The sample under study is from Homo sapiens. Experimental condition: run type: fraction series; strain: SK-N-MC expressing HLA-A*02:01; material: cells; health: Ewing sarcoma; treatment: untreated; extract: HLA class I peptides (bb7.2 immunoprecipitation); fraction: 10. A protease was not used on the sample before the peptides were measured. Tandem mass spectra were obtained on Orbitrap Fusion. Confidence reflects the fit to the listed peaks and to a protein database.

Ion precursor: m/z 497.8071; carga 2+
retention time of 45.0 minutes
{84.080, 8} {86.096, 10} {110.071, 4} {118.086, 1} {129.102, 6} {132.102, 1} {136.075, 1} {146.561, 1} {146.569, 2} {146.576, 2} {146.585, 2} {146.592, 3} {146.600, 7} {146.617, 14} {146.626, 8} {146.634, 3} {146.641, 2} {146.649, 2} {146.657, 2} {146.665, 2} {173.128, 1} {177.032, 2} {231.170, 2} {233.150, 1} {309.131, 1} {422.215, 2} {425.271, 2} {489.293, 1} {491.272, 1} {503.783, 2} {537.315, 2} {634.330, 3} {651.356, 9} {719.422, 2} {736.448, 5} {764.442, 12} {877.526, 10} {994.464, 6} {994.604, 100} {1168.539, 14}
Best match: KTLGHNLLV
Estimated confidence: secure
PTMs: none; Molecular formula: C45H79N13O12; Theoretical neutral mass: 993.5971 Da; Mass error: +2.5 ppm; Intensity explained: 65%; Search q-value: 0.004; Species: Homo sapiens; Order not fixed by the main ion series: K1-H5
What each peak is: 118.086 -> y1; 231.170 -> y2; 537.315 -> b5; 651.356 -> b6; 764.442 -> b7; 877.526 -> b8; 634.330 -> b6-NH3; 736.448 -> a7; 489.293 -> prec-NH3^2+; 994.604 -> prec; 309.131 -> internal-GHN; 422.215 -> internal-LGHN; 84.080 -> imm(K-NH3); 86.096 -> imm(L/I); 110.071 -> imm(H)